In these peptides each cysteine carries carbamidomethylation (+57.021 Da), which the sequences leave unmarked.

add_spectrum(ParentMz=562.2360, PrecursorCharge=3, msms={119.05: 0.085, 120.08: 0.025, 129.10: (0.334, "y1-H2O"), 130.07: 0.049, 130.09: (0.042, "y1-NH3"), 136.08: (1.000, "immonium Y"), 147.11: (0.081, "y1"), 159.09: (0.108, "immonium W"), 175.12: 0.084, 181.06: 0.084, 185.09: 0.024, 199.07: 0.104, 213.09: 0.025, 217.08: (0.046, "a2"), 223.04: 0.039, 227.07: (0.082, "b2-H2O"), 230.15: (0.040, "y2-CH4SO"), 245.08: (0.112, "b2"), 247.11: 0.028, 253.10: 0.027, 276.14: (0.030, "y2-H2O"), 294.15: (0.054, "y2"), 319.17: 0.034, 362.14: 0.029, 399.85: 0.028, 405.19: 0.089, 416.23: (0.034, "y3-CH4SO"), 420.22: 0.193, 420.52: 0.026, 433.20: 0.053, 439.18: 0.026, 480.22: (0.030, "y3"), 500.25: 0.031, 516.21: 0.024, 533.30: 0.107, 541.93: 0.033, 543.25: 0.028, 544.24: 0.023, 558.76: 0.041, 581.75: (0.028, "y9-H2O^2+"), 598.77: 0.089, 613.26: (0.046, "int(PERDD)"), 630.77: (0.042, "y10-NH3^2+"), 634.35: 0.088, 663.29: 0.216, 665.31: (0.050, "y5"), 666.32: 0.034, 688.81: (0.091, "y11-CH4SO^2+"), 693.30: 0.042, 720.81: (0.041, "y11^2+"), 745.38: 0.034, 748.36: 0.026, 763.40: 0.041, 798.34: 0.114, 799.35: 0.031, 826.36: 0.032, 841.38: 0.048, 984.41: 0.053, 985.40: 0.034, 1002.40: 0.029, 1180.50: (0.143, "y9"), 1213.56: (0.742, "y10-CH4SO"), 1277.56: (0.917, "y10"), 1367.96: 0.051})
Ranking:
- EDYPERDDANWM[Oxidation]K (99%)
PTMs: oxidation on M12; Molecular formula: C71H101N19O27S; Precursor error: +1.6 ppm; Bond coverage: 7 of 12; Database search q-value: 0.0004; Source protein: Succinate dehydrogenase [ubiquinone] flavoprotein subunit, mitochondrial (SMACR_01605, A0A8S9A099); Protein positions: 597-609; Precursor neutral mass: 1683.686 Da

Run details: Sample species: Sordaria macrospora. Sample details: material: mycelium; medium: biomalt maize medium (BMM), liquid; time: 3 days growth; extract: anti-TagRFP-T pulldown, in-gel tryptic digest. Digestion: trypsin. Instrument: Q Exactive HF. Where isotope peaks gave a fragment's charge, it was converted to its singly charged m/z.